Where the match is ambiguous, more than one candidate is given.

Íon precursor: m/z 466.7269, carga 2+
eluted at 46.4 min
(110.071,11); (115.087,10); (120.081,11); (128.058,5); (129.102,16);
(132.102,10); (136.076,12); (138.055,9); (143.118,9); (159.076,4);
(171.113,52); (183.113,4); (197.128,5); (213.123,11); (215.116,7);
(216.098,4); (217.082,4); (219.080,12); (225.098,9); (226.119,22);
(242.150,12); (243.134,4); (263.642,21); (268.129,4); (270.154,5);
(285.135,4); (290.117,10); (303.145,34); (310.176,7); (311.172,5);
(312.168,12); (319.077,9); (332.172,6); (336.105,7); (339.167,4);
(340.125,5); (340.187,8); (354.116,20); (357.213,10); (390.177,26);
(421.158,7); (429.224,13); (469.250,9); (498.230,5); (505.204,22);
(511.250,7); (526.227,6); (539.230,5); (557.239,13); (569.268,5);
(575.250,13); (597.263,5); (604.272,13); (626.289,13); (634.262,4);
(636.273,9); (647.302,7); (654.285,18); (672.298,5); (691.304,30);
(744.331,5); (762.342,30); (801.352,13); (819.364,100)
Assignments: 110.071 imm. H; 120.081 imm. F; 143.118 a2; 159.076 int(AS); 171.113 b2; 216.098 int(GAS); 225.098 int(SH); 242.150 b3; 285.135 y2-18; 303.145 y2; 311.172 b4-18; 340.125 int(DSH); 390.177 y3; 505.204 y4; 604.272 y5; 691.304 y6; 744.331 y7-18; 762.342 y7; 801.352 y8-18; 819.364 y8
Top candidate: IGASVDSHF
Confidence: firm, 99%
PTMs: none | Precursor mass error: -0.7 ppm | Bonds covered: 7 of 8 | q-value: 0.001 | Taxon: Homo sapiens | Precursor neutral mass: 931.439 Da | Order taken from the database: H8-F9
Likely also present: AM(ox)APTSPQI [z=2] - 132.102 y1; 219.080 b2; 290.117 b3; 357.213 y3; 575.250 b6; 672.298 b7

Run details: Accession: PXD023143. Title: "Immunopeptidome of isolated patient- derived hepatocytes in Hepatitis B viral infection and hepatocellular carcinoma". The sample was prepared from Homo sapiens. Experimental condition: extract: HLA-I bound peptides (immunoprecipitation). Protease treatment was omitted before the peptides were measured. Fragmentation was carried out by HCD, with Orbitrap Fusion Lumos as the instrument.